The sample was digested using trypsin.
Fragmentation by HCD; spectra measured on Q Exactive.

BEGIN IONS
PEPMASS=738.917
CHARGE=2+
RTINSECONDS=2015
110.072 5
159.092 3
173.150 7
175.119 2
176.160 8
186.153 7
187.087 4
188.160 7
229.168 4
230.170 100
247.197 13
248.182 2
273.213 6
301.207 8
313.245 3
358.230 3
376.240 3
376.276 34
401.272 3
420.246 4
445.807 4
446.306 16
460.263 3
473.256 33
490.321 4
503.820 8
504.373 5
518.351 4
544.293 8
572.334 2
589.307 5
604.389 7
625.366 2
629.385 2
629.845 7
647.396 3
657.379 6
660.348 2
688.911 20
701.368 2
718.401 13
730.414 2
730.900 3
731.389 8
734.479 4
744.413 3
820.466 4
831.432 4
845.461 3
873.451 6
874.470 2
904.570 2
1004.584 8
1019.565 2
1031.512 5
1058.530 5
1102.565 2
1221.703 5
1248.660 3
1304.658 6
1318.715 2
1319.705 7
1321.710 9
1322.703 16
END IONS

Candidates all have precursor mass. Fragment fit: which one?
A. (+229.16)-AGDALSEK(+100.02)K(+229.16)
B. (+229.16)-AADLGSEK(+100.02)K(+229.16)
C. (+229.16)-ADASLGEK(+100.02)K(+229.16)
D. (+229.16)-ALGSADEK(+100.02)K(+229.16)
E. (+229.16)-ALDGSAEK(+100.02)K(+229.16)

A, i.e. (+229.16)-AGDALSEK(+100.02)K(+229.16).

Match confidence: 90%
Marked peaks:
230.170,tag ion
273.213,a1
301.207,b1
358.230,b2
376.276,y1
473.256,b3
544.293,b4
604.389,y2
629.385,a5
657.379,b5
730.414,parent-NH3++
744.413,b6
820.466,y4
845.461,a7
873.451,b7
1004.584,y6